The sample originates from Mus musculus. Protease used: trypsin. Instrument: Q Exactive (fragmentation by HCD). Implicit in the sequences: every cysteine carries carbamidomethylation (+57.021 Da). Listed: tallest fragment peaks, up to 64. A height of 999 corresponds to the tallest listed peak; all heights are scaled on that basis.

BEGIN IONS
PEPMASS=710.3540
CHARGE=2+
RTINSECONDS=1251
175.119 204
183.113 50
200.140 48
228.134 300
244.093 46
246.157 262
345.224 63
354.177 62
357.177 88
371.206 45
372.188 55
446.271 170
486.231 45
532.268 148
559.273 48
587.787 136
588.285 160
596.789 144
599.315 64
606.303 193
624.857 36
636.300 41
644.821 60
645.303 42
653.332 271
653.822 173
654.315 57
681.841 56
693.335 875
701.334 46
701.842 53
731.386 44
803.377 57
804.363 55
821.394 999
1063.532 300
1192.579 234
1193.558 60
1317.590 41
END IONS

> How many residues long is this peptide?
11 residues long.

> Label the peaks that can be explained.
175.119 [y1 +R], 246.157 [y2 +A], 345.224 [y3 +V], 446.271 [y4 +T], 606.303 [y5 +C], 693.335 [y6 +S], 821.394 [y7 +Q], 1063.532 [y8 +K[GG]], 532.268 [y8(2+)], 1192.579 [y9 +E], 596.789 [y9(2+)], 228.134 [b2 +LN], 357.177 [b3 +E], 599.315 [b4 +K[GG]], 803.377 [y7-H2O], 804.363 [y7-NH3], 645.303 [y10-NH3(2+)], 200.140 [a2], 701.842 [prec-NH3(2+)], 244.093 [int NE], 354.177 [int EK[GG]-H2O], 371.206 [int K[GG]Q], 372.188 [int EK[GG]], 486.231 [int NEK[GG]]

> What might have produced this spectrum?
LNEK[GG]QSCTVAR (99%)

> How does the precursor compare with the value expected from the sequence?
Calculated m/z 710.3541 implies an error of -0.1 ppm.

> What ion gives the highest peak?
m/z 821.394, ion y7, the last 7 residues (QSCTVAR), charge 1+.

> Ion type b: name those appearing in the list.
b2, b3 and b4.

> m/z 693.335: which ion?
m/z 693.335 = y6; the last 6 residues (SCTVAR), charge 1+.